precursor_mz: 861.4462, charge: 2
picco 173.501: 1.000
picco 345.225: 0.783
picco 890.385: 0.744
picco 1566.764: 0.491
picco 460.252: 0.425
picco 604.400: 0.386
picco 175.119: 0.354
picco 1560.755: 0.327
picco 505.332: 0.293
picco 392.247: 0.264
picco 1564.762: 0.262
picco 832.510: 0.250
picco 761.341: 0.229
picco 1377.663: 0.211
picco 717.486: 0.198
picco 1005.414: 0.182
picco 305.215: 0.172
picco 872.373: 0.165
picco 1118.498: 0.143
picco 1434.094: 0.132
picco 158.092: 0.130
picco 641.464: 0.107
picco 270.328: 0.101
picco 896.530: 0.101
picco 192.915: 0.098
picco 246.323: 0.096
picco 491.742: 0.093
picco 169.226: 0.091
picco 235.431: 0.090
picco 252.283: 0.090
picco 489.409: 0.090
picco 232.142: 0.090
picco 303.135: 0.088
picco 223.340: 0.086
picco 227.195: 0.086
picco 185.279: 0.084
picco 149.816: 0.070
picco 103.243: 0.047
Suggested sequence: [TMTpro]-SLVIDEGEDDLGR
Confidence: 99%
Close rivals: none close
Chemical formula: C66[13C]7H121N17[15N]2O28 | Monoisotopic mass: 1720.8804 Da | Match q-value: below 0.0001 | From protein: Copper chaperone for superoxide dismutase (Ccs, Q9WU84) | Protein's organism: Mus musculus | Observed mass: 1720.878 Da | Residues the ladder does not order: G7-D9
Annotated peaks: y1-NH3 = 158.092 | y1 = 175.119 | y2 = 232.142 | intact tag = 305.215 | y3 = 345.225 | b1 = 392.247 | y4 = 460.252 | b2 = 505.332 | b3 = 604.400 | b4 = 717.486 | y7 = 761.341 | b5 = 832.510 | y8-H2O = 872.373 | y8 = 890.385 | y9 = 1005.414 | y10 = 1118.498 | b10 = 1377.663

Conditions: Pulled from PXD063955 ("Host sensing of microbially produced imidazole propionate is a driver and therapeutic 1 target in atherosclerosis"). Sample origin: Mus musculus. Proteolysis: trypsin. Acquired on Orbitrap Fusion with HCD.